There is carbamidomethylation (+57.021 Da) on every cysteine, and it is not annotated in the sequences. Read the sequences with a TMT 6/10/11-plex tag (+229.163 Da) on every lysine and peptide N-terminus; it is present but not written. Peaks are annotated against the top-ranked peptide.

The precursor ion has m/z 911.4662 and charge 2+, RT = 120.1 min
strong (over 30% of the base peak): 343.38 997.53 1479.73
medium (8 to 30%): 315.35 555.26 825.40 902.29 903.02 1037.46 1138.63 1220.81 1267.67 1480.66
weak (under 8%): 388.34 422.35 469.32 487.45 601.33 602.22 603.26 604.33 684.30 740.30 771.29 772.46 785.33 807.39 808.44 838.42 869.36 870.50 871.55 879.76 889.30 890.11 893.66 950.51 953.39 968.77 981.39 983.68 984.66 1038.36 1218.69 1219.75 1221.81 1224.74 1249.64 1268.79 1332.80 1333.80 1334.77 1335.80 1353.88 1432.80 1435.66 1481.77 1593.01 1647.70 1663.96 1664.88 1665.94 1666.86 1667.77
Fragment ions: 469.32 y3+ +FFR; 825.40 y6+ +QVE; 1037.46 y8+ +PD; 1138.63 y9+ +T; 1267.67 y10+ +E; 1479.73 y12+ +PD; 343.38 b1+ +I; 555.26 b3+ +PD; 684.30 b4+ +E; 785.33 b5+ +T; 997.53 b7+ +PD; 1224.74 b9+ +QV; 1353.88 b10+ +E; 1647.70 b12+ +FF; 807.39 y6-H2O+; 1249.64 y10-H2O+; 422.35 b2-H2O+; 315.35 a1+; 902.29 precursor-H2O++; 1038.36 y8+ isotope; 1268.79 y10+ isotope; 1480.66 y12+ isotope
Sequence: IPDETPDQVEFFR
Probability: 99%
Calculated mass: 1820.9148 Da
Explained intensity: 68%
Backbone bonds with an ion: 8 of 12
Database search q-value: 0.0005
Source protein: EF-hand domain-containing protein (PAPYR_5839, A0ABQ8UKG3)
Location: 345-357
Species: Paratrimastix pyriformis
Stretches of unproven order: P2-D3, P6-D7, Q8-V9

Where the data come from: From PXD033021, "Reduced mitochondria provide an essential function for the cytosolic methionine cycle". The sample was taken from Paratrimastix pyriformis. Digestion was done with trypsin. Measured on Orbitrap Fusion (CID). Fragment tolerance: 0.5 m/z.